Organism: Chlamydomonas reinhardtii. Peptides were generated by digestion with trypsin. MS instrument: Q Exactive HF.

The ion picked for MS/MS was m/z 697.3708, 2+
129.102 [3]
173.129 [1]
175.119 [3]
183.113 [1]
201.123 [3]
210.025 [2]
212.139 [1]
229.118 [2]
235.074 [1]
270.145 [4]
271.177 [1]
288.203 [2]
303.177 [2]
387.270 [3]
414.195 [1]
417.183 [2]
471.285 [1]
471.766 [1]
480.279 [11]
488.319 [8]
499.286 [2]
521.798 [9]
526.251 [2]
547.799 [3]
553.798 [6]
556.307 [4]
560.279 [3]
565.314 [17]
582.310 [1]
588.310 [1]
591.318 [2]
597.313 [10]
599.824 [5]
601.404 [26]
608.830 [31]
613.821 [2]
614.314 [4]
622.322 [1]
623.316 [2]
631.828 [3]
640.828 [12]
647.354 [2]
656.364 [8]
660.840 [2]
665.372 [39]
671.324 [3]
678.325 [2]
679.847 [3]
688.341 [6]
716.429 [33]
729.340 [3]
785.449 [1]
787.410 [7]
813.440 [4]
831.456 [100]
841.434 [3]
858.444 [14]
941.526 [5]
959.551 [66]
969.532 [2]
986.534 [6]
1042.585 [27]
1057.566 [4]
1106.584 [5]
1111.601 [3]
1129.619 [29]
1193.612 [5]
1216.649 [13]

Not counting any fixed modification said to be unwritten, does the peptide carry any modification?
Yes. Reportable: oxidation on M4.

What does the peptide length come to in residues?
It contains 12 residues.

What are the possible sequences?
- LSSM(+15.99)KDDLTVLR - 99%

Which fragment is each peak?
173.129 = a2, 175.119 = y1, 183.113 = b2-H2O, 201.123 = b2, 229.118 = DL internal, 235.074 = SM(+15.99) internal, 270.145 = b3-H2O, 271.177 = y2-NH3, 288.203 = y2, 387.270 = y3, 417.183 = b4-H2O, 471.766 = y8-NH3++, 480.279 = y8++, 488.319 = y4, 499.286 = b5-CH4SO, 521.798 = y9-CH4SO++, 553.798 = y9++, 565.314 = y10-CH4SO++, 588.310 = y10-H2O++, 597.313 = y10++, 601.404 = y5, 608.830 = y11-CH4SO++, 614.314 = b6-CH4SO, 631.828 = y11-H2O++, 640.828 = y11++, 665.372 = precursor-CH4SO++, 716.429 = y6, 729.340 = b7-CH4SO, 813.440 = y7-H2O, 831.456 = y7, 959.551 = y8, 1042.585 = y9-CH4SO, 1106.584 = y9, 1129.619 = y10-CH4SO, 1193.612 = y10, 1216.649 = y11-CH4SO

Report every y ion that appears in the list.
y1, y2, y3, y4, y5, y6, y7, y8, y9, y10 and y11.